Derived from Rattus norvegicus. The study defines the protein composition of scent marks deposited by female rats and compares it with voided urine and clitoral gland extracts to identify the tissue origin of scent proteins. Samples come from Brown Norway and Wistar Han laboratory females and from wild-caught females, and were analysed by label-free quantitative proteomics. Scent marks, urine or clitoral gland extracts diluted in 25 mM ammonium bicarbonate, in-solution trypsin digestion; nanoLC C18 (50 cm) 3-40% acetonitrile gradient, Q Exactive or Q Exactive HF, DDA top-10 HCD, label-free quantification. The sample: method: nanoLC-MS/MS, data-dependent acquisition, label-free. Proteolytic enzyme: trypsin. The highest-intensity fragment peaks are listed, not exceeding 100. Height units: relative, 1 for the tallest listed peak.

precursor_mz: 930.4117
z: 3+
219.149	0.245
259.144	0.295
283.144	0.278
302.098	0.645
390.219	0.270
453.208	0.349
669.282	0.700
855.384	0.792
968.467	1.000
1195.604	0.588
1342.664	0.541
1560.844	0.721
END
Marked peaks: y3 +YDR = 453.21 | y5 +TD = 669.28 | y6 +K(cm) = 855.38 | y7 +L = 968.47 | y9 +NI = 1195.60 | y10 +F = 1342.66 | b3 +DGE = 302.10
Peptide: DGEYFVEYDGGNTFNILK(cm)TDYDR
Match confidence: 40%
Competing matches: something else (prob. 60%)
Measured neutral mass: 2788.213 Da